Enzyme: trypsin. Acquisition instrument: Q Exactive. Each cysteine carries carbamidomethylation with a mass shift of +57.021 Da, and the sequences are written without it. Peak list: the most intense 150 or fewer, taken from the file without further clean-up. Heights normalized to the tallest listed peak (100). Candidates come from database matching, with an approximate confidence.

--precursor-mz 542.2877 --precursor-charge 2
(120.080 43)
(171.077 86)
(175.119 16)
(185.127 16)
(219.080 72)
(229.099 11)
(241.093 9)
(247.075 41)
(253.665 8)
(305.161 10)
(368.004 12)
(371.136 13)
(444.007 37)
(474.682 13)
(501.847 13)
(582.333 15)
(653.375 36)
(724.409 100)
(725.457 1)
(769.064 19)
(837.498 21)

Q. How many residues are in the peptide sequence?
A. The peptide has 9 residues.

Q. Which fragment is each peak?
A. 120.080 is imm(F); 175.119 is y1; 185.127 is int. LA; 219.080 is a2; 247.075 is b2; 305.161 is y2-17; 582.333 is y4; 653.375 is y5; 724.409 is y6; 837.498 is y7

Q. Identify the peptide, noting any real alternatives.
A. DMLAAFLFR
Probability correct: 99%

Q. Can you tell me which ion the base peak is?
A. The peak at m/z 724.409 is y6: the last 6 residues (AAFLFR), charge 1+.